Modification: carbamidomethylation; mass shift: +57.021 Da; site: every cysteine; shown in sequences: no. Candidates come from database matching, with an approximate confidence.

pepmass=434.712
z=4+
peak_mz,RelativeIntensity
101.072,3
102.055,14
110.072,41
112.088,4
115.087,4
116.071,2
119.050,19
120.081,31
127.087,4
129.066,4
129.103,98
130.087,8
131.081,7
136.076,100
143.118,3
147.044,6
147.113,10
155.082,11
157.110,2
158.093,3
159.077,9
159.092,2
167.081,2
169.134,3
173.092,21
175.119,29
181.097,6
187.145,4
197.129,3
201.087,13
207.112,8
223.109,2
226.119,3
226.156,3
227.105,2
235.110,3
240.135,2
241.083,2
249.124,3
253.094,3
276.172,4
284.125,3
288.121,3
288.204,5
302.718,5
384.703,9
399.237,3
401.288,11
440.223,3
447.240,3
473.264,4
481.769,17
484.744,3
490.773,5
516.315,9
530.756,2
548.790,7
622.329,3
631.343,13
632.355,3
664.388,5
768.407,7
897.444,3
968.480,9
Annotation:
ion	m/z
y1 +R	175.119
y2 +I	288.204
y3 +L	401.288
y4 +D	516.315
y5 +D	631.343
y6 +H	768.407
y6^2	384.703
y7 +E	897.444
y8 +A	968.480
y8^2	484.744
y9^2 +K	548.790
y10^2 +F	622.329
b2 +YA	235.110
y1-H2O	157.110
y1-NH3	158.093
y7-H2O^2	440.223
a2	207.112
int. AE-CO	173.092
int. AE	201.087
int. HD	253.094
int. FK	276.172
immonium E	102.055
immonium H	110.072
immonium R-NH3	112.088
immonium F	120.081
immonium Y	136.076
Interpretation: YAEEFKAEHDDLIR
Reliability: high
Next best: none
Modifications: none
Formula: C77H114N20O26
Explained intensity: 56%
Species: Neurospora crassa
Order not shown by the fragments: Y1-A2

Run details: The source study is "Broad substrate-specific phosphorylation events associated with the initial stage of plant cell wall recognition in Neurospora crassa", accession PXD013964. Sampled organism(s): Neurospora crassa. Sample details: strain: FGSC 2489; genotype: wild type; medium: Vogel's salts, pre-grown on 2% sucrose; treatment: glucomannodextrins; dose: 2 mM; time: 2 minute; extract: IMAC phosphopeptide enrichment. Proteins were cut into peptides with trypsin. MS used: Q Exactive.